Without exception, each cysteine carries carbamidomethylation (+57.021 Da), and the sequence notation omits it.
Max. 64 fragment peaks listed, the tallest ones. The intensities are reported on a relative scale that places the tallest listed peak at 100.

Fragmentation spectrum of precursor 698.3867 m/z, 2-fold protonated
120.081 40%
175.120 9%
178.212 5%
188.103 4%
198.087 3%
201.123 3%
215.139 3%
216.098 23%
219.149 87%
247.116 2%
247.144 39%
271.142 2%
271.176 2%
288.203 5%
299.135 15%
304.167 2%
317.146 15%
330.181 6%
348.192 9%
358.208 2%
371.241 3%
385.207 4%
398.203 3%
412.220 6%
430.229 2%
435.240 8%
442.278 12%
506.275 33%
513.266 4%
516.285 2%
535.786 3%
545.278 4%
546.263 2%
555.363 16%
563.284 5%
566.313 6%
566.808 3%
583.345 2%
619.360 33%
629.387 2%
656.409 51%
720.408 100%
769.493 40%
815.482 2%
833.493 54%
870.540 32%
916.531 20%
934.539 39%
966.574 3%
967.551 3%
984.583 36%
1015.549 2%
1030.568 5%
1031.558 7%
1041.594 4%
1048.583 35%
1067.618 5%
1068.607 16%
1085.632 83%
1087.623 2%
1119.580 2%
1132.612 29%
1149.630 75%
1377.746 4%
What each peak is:
175.120 → y1 +R
288.203 → y2 +L
435.240 → y3 +M[+15.9949]
506.275 → y4 +A
619.360 → y5 +L
720.408 → y6 +T
833.493 → y7 +L
934.539 → y8 +T
1048.583 → y9 +N
1149.630 → y10 +T
247.144 → b2 +FV
348.192 → b3 +T
563.284 → b5 +NT
271.176 → y2-NH3
371.241 → y3-CH4SO
442.278 → y4-CH4SO
555.363 → y5-CH4SO
656.409 → y6-CH4SO
769.493 → y7-CH4SO
815.482 → y7-H2O
870.540 → y8-CH4SO
916.531 → y8-H2O
984.583 → y9-CH4SO
1030.568 → y9-H2O
1031.558 → y9-NH3
516.285 → y9-NH3 2+
1085.632 → y10-CH4SO
1132.612 → y10-NH3
566.313 → y10-H2O 2+
566.808 → y10-NH3 2+
330.181 → b3-H2O
545.278 → b5-H2O
219.149 → a2
188.103 → TN-CO internal
198.087 → TN-H2O internal
201.123 → VT internal
215.139 → TL internal
216.098 → TN internal
299.135 → TNT-H2O internal
317.146 → TNT internal
430.229 → TNTL internal
120.081 → Imm-F
Best hit: FVTNTLTLAM[+15.9949]LR
Match confidence: 99%
Modified residues: oxidation on M10
Mass error: -0.2 ppm
Backbone bonds with an ion: 10 of 11
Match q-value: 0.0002
Species: Trichoplusia ni
Neutral mass: 1394.759 Da
Order not fixed by the main ion series: F1-V2

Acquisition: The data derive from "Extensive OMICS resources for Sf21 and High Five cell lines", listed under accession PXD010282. Organisms in this study: Spodoptera frugiperda and Trichoplusia ni. The sample: strain: High Five; material: cells; extract: tryptic peptides, high pH reversed-phase prefractionated; method: MaxQuant Andromeda peak list, HCD FTMS. Proteins were digested with trypsin. Fragment peaks have been charge-reduced to 1+ wherever their charge could be determined.